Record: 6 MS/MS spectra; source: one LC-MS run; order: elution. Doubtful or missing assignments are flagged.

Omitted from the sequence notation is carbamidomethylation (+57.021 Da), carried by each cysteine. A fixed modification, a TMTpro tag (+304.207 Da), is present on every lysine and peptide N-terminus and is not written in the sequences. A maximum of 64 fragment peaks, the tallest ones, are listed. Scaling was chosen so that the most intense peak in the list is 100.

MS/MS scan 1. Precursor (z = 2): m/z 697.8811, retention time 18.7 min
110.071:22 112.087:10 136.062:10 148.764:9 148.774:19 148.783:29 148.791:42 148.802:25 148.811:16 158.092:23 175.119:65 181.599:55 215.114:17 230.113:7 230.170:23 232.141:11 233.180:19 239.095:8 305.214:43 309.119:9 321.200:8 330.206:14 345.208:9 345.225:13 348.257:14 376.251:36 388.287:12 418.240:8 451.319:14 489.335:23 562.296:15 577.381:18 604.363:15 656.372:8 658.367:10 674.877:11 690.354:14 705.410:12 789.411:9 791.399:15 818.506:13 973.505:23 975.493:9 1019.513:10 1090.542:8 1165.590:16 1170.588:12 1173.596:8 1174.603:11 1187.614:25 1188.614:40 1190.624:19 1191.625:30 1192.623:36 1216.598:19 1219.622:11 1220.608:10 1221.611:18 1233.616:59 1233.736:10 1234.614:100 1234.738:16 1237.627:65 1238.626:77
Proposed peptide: ALS[+27.9949]TQGSSVGR
Reliability: high, 90%
PTMs: formylation on S3 | Calculated mass: 1393.7486 Da | Mass error: -0.7 ppm | Cleavages seen: 8 of 10 | Species: Mus musculus | Observed mass: 1393.748 Da
Peak identities: 112.087 R-NH3 immonium | 158.092 y1-NH3 | 175.119 y1 | 215.114 y2-NH3 | 232.141 y2 | 305.214 tag ion | 348.257 a1 | 376.251 b1 | 418.240 y4 | 489.335 b2 | 562.296 y6 | 604.363 b3 | 690.354 y7 | 705.410 b4 | 791.399 y8 | 1019.513 y10

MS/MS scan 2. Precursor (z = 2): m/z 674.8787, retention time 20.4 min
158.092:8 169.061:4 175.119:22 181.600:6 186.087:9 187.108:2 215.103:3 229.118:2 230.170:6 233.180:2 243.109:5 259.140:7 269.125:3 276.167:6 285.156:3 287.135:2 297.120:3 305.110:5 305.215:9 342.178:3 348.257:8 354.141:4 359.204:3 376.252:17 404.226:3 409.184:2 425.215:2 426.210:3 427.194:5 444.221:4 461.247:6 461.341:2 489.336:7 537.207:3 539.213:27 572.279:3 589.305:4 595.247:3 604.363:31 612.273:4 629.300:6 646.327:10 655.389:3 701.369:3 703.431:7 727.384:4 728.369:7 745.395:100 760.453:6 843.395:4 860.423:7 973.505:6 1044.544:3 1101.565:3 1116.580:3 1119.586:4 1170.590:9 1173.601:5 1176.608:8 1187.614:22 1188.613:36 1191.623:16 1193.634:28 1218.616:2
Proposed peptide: AIDVGQGQTR
Reliability: moderate, 75%
Observed mass: 1347.743 Da
Peak identities: 158.092 y1-NH3 | 175.119 y1 | 186.087 internal-GQ | 187.108 internal-DV-CO | 215.103 internal-DV | 229.118 internal-ID | 243.109 internal-GQG | 259.140 y2-NH3 | 269.125 internal-GQT-H2O | 276.167 y2 | 285.156 internal-VGQ | 287.135 internal-GQT | 305.215 tag ion | 342.178 internal-VGQG | 348.257 a1 | 376.252 b1 | 404.226 y3 | 444.221 y4-NH3 | 461.247 y4 | 461.341 a2 | 489.336 b2 | 572.279 y5-NH3 | 589.305 y5 | 604.363 b3 | 629.300 y6-NH3 | 646.327 y6 | 703.431 b4 | 727.384 y7-H2O | 728.369 y7-NH3 | 745.395 y7 | 760.453 b5 | 843.395 y8-NH3 | 860.423 y8 | 973.505 y9

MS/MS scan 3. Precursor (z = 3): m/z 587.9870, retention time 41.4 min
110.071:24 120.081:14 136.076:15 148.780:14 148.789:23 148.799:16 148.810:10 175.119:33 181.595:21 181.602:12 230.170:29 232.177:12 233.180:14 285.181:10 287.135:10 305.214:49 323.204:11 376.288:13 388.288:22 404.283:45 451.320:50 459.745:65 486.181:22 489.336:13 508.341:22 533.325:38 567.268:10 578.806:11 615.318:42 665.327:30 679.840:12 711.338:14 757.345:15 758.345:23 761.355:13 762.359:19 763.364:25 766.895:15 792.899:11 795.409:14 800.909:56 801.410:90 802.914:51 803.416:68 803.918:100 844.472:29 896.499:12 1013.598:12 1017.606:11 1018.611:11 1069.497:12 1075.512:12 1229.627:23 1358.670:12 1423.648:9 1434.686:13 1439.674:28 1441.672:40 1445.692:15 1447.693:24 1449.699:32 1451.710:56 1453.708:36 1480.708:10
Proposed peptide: none found
Observed mass: 1760.939 Da

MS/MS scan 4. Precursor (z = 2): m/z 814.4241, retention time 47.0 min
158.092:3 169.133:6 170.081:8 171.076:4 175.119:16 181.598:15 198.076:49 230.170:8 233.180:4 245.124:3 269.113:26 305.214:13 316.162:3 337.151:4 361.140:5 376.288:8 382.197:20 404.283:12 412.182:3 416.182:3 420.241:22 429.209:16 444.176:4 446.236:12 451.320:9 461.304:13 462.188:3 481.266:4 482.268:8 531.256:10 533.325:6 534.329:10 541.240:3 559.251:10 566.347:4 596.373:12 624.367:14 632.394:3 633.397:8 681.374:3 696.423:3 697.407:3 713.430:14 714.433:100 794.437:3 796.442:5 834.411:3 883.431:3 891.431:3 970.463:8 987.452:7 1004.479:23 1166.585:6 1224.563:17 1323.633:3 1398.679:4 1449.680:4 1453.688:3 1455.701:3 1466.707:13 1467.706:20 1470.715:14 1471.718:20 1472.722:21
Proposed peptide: VGYP[+15.9949]GPSGFP[+15.9949]GTR
Reliability: moderate, 75%
Observed mass: 1626.834 Da
Peak identities: 158.092 y1-NH3 | 175.119 y1 | 305.214 tag ion | 316.162 y3-NH3 | 376.288 a1 | 404.283 b1 | 412.182 internal-P[+15.9949]GPSG | 429.209 y4-NH3 | 446.236 y4 | 461.304 b2 | 559.251 internal-P[+15.9949]GPSGF | 596.373 a3 | 624.367 b3 | 794.437 b5 | 834.411 y8 | 891.431 y9 | 987.452 y10-NH3 | 1004.479 y10 | 1224.563 y12

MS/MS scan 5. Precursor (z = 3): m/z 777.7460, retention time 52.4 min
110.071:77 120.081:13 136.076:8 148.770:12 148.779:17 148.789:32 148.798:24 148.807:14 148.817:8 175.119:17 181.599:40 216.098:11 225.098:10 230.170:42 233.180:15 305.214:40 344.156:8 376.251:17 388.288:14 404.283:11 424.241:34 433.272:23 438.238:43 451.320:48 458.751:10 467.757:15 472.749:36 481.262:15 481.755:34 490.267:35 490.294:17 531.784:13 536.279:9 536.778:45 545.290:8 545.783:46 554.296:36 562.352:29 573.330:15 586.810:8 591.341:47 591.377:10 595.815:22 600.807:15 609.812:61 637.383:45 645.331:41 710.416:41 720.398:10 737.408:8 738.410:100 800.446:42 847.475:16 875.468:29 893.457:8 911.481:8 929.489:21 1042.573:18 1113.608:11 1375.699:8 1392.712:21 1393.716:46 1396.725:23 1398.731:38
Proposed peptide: QGTFHSQQALEYGT[+27.9949]K
Reliability: high, 90%
PTMs: formylation on T14 | Calculated mass: 2330.2152 Da | Mass error: +0.4 ppm | Cleavages seen: 13 of 14 | Species: Mus musculus | Observed mass: 2330.216 Da
Peak identities: 110.071 H immonium | 120.081 F immonium | 136.076 Y immonium | 216.098 internal-SQ | 225.098 internal-HS | 305.214 tag ion | 344.156 internal-SQQ | 433.272 b1 | 438.238 b5++ | 451.320 y1 | 472.749 b6-H2O++ | 481.755 b6++ | 490.294 b2 | 536.778 b7-H2O++ | 545.783 b7++ | 562.352 y2-H2O | 573.330 b3-H2O | 591.341 b3 | 600.807 b8-H2O++ | 609.812 b8++ | 637.383 y3 | 645.331 b9++ | 710.416 a4 | 720.398 b4-H2O | 738.410 b4 | 800.446 y4 | 847.475 a5 | 875.468 b5 | 911.481 y5-H2O | 929.489 y5 | 1042.573 y6 | 1113.608 y7

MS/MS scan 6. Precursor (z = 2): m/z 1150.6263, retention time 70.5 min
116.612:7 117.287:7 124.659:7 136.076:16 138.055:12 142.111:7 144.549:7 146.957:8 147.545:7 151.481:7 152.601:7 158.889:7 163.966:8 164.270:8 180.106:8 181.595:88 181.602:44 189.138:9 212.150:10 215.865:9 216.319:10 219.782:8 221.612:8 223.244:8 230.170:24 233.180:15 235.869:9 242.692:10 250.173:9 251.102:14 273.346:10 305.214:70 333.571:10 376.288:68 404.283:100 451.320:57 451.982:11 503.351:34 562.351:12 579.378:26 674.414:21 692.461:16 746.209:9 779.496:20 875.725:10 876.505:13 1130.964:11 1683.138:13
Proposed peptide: VVGNTTSGSYSYSIQK at M+1
Reliability: very high, 99%
PTMs: only the fixed ones | Calculated mass: 2298.2353 Da | Cleavages seen: 8 of 15 | Species: Mus musculus | Observed mass: 2299.238 Da (M+1 peak)
Peak identities: 136.076 Y immonium | 251.102 internal-SY | 305.214 tag ion | 376.288 a1 | 404.283 b1 | 451.320 y1 | 503.351 b2 | 562.351 y2-NH3 | 579.378 y2 | 674.414 b4 | 692.461 y3 | 779.496 y4 | 876.505 b6

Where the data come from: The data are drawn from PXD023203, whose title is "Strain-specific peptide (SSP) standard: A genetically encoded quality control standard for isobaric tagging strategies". Sample from Mus musculus. Proteins were digested with trypsin. Fragmentation was carried out by HCD, with Orbitrap Eclipse as the instrument.